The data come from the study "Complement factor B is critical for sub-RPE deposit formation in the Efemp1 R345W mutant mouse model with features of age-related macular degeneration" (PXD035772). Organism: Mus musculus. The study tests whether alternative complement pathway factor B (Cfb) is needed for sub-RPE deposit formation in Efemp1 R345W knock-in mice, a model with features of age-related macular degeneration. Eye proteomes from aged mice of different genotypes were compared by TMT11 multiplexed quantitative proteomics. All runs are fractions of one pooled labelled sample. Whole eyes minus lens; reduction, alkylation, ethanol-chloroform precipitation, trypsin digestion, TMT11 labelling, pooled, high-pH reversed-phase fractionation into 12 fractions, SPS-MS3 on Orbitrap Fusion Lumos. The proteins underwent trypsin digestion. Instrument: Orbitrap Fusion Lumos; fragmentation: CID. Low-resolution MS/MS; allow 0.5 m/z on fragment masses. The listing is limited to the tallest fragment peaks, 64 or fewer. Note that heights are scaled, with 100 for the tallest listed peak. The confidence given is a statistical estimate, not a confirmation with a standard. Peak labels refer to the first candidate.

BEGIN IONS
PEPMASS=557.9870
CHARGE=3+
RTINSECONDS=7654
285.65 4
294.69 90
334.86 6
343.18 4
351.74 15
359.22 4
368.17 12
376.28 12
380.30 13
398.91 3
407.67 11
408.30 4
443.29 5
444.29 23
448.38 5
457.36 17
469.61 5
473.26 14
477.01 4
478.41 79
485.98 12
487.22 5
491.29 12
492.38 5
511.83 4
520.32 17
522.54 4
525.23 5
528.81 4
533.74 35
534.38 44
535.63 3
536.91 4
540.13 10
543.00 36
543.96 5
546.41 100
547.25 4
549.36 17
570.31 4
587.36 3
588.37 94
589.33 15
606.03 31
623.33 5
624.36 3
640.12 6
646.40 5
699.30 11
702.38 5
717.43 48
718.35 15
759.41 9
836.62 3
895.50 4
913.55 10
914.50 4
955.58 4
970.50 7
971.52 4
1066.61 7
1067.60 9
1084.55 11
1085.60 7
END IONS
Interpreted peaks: 376.28 [y1], 491.29 [y2], 588.37 [y3], 294.69 [y3++], 702.38 [y4], 351.74 [y4++], 759.41 [y5], 380.30 [y5++], 955.58 [y7], 478.41 [y7++], 343.18 [b1], 444.29 [b2], 646.40 [b3], 717.43 [b4], 407.67 [b5++], 913.55 [b6], 457.36 [b6++], 970.50 [b7], 485.98 [b7++], 1084.55 [b8], 543.00 [b8++], 473.26 [y2-H2O], 570.31 [y3-H2O], 606.03 [y9-H2O++], 895.50 [b6-H2O], 1066.61 [b8-H2O], 1067.60 [b8-NH3], 533.74 [b8-H2O++], 492.38 [y2 isotope], 589.33 [y3 isotope], 718.35 [b4 isotope], 914.50 [b6 isotope], 971.52 [b7 isotope], 1085.60 [b8 isotope]
Candidate: [TMT6plex]-ITW[Oxidation]APVGNPDK[TMT6plex] (probable)
Mods: a TMT 6/10/11-plex tag on the N-terminus, oxidation on W3 and a TMT 6/10/11-plex tag on K11 | Formula: C71[13C]8H124N16[15N]2O21 | Precursor mass error: -0.3 ppm | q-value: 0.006 | Precursor neutral mass: 1670.939 Da